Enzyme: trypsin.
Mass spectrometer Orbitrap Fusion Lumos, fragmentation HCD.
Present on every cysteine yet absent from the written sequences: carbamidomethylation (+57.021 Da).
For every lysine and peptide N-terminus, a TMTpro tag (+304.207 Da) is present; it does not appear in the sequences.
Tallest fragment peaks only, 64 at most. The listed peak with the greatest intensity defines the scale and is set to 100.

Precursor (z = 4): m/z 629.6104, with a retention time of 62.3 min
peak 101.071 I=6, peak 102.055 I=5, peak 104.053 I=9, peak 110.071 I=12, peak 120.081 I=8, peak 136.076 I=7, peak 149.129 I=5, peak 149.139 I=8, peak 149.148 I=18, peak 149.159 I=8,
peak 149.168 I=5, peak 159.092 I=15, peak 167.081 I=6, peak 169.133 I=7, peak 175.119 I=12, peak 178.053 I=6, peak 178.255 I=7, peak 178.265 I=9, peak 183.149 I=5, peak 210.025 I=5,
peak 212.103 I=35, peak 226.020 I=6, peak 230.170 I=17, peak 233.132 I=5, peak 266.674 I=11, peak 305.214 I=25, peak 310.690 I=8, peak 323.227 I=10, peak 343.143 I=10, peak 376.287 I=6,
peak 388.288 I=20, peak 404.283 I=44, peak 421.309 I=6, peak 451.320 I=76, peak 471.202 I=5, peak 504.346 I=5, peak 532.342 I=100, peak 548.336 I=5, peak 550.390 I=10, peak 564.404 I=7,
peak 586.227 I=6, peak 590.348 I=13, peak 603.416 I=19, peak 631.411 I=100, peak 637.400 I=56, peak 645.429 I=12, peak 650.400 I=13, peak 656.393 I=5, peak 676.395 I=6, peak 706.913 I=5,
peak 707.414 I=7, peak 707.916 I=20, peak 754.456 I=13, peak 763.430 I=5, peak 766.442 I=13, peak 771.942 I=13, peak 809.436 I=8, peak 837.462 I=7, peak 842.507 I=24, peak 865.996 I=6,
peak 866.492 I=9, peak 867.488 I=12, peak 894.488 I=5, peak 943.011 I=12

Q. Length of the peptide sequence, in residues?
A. The peptide is 13 residues long.

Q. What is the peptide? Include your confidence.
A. VQVPNMQDKTEWK
Probability correct: 99%

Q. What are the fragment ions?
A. 101.071 is immonium Q | 102.055 is immonium E | 104.053 is immonium M | 159.092 is immonium W | 212.103 is internal PN | 305.214 is whole tag | 310.690 is y2-NH3²⁺ | 343.143 is internal PNM | 376.287 is a1 | 404.283 is b1 | 451.320 is y1 | 471.202 is internal PNMQ | 504.346 is a2 | 532.342 is b2 | 548.336 is internal DK | 586.227 is internal PNMQD | 603.416 is a3 | 631.411 is b3 | 637.400 is y2 | 650.400 is y5²⁺ | 676.395 is internal QDK | 707.916 is y6²⁺ | 763.430 is y7-NH3²⁺ | 766.442 is y3 | 771.942 is y7²⁺ | 837.462 is y8²⁺ | 842.507 is b5 | 866.492 is b10-H2O²⁺ | 867.488 is y4 | 894.488 is y9²⁺ | 943.011 is y10²⁺

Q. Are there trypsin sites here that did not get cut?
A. After K9; 1 in total.

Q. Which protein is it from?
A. Splicing factor 3A subunit 1 (Sf3a1, Q8K4Z5), residues 707 to 719.

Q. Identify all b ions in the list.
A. b1, b2, b3 and b5.